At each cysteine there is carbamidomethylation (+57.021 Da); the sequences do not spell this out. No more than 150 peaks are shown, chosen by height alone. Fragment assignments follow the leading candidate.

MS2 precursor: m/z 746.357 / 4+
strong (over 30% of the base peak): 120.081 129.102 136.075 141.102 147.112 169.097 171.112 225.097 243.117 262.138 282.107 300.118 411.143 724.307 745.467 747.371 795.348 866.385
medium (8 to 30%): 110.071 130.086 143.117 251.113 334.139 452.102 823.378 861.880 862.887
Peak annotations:
immonium H 110.071
immonium F 120.081
y1-H2O 129.102
y1-NH3 130.086
internal PA-CO 141.102
y1 147.112
internal PA 169.097
b2 251.113
y2 262.138
internal PSD-H2O 282.107
internal PSD 300.118
internal ADF 334.139
b3 411.143
b6 724.307
y7 795.348
b7 823.378
b15²⁺ 861.880
y8 866.385
Call: [Delta:H(2)C(2)]-SHCIAEVKEDDLPSDLPALAADFAEDK
ID confidence: 0.35
Alternatives: none close

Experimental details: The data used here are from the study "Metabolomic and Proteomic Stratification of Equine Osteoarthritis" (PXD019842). Material from Equus caballus was analysed. Experimental condition: material: synovial fluid; extract: ProteoMiner depleted. The digestion used trypsin. These spectra were measured on Q Exactive.